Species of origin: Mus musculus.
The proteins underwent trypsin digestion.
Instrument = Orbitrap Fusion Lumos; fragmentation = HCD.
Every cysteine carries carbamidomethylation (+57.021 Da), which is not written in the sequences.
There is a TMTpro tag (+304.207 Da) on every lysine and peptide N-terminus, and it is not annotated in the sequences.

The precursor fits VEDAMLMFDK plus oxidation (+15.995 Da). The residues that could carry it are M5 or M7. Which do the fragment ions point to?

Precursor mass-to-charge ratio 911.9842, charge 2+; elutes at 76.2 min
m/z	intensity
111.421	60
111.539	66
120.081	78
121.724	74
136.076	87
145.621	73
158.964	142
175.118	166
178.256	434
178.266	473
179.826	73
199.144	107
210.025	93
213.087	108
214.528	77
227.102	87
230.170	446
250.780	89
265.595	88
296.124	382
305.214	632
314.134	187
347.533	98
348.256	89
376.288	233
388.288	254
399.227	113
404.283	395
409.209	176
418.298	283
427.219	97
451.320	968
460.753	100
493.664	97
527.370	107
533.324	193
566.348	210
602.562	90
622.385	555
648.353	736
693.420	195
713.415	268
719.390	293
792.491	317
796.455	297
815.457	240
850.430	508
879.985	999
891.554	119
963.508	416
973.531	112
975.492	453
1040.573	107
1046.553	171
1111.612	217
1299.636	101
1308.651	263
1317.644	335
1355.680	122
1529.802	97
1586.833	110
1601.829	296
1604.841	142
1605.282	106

The fragment evidence, b5 at 850.430, b6 at 963.508 and y5 at 973.531, agrees with M7 but not with M5. The modification lies on M7, hence VEDAMLM[Oxidation]FDK.

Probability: 0.99
Ion assignments: 879.99 precursor-CH4SO++, 451.32 y1, 648.35 b3, 305.21 intact tag, 850.43 b5, 963.51 b6, 404.28 b1, 796.46 y4-CH4SO, 719.39 b4, 713.42 y3, 1308.65 b9-CH4SO, 376.29 a1, 1111.61 y7-CH4SO, 566.35 y2, 533.32 b2, 1046.55 b7-CH4SO, 1355.68 y9-CH4SO, 973.53 y5, 1040.57 y6-CH4SO, 120.08 F immonium